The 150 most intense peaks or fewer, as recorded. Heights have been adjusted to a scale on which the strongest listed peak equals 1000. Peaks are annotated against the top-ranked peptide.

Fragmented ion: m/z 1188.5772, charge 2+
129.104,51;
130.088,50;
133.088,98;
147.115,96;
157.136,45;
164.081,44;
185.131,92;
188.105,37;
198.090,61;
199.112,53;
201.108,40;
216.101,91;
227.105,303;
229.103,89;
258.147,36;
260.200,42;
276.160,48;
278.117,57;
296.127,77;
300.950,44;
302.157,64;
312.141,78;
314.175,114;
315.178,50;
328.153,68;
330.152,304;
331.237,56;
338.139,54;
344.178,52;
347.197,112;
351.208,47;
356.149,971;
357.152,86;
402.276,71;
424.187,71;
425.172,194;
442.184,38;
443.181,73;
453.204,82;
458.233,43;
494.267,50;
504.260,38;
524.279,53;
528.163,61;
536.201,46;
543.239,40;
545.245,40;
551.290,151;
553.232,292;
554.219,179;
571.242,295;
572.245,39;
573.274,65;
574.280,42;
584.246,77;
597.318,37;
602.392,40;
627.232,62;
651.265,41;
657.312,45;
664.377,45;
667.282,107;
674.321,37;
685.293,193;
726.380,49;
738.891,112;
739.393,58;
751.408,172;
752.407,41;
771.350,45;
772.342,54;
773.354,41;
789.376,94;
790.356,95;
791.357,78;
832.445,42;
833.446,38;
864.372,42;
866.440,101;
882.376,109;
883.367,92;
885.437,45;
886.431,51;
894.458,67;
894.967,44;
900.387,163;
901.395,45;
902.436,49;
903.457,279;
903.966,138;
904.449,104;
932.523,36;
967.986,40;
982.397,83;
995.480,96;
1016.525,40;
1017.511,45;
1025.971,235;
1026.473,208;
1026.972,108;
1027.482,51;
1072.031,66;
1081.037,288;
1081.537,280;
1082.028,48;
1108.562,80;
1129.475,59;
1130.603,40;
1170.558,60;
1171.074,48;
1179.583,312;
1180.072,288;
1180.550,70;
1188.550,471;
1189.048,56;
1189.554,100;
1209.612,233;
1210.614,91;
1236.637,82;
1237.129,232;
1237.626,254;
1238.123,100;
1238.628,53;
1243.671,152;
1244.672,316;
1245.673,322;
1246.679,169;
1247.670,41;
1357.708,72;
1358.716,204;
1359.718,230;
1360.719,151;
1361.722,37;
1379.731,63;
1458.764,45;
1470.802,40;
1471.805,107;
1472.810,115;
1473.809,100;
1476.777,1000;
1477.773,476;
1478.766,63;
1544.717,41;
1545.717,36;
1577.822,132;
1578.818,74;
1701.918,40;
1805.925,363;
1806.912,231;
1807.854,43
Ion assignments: 147.115 y1; 276.160 y2; 347.197 y3; 494.267 y4; 551.290 y5; 664.377 y6; 751.408 y7; 866.440 y8; 995.480 y9; 1108.562 y10; 1209.612 y11; 1379.731 y13; 1476.777 y14; 738.891 y14++; 1577.822 y15; 1805.925 y17; 903.457 y17++; 967.986 y18++; 1081.037 y20++; 216.101 b2; 571.242 b5; 900.387 b8; 129.104 y1-H2O; 130.088 y1-NH3; 258.147 y2-H2O; 1458.764 y14-H2O; 894.458 y17-H2O++; 1072.031 y20-H2O++; 198.090 b2-H2O; 296.127 b3-NH3; 424.187 b4-H2O; 425.172 b4-NH3; 553.232 b5-H2O; 554.219 b5-NH3; 651.265 b6-NH3; 882.376 b8-H2O; 883.367 b8-NH3; 1807.854 b17-H2O; 188.105 a2; 1179.583 precursor-H2O++; 199.112 internal TP; 201.108 internal PM-CO; 227.105 internal PE; 229.103 internal PM; 312.141 internal PMT-H2O; 330.152 internal PMT; 338.139 internal PEE-H2O; 356.149 internal PEE; 443.181 internal SPEE; 453.204 internal PEEP; 584.246 internal PEEPM; 597.318 internal PMTPGI; 685.293 internal PEEPMT; 357.152 internal PEE isotope; 572.245 b5 isotope; 739.393 y14++ isotope; 752.407 y7 isotope; 894.967 y17-H2O++ isotope; 901.395 b8 isotope; 903.966 y17++ isotope; 1081.537 y20++ isotope; 1210.614 y11 isotope; 1477.773 y14 isotope; 1478.766 y14 2nd isotope; 1578.818 y15 isotope
Matches:
- QSPEEPMTPGITLEDSLGFAEK [90%]
Monoisotopic mass: 2375.1203 Da; Explained intensity: 56%; Bonds covered: 17 of 21; Source protein: NADH-dependent flavin oxidoreductase (C122C_0275, A0A9Q3SXV0); Residues: 229-250; Species: Leuconostoc gasicomitatum; Order not shown by the fragments: Q1-S2, P3-E4, P6-M7, G10-I11

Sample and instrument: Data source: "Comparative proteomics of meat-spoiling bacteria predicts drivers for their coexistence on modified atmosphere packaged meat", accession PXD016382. The sample: material: bacterial cells; medium: meat simulation medium; time: exponential growth phase. Protease for the digest: trypsin. Measured on Q Exactive HF-X (HCD).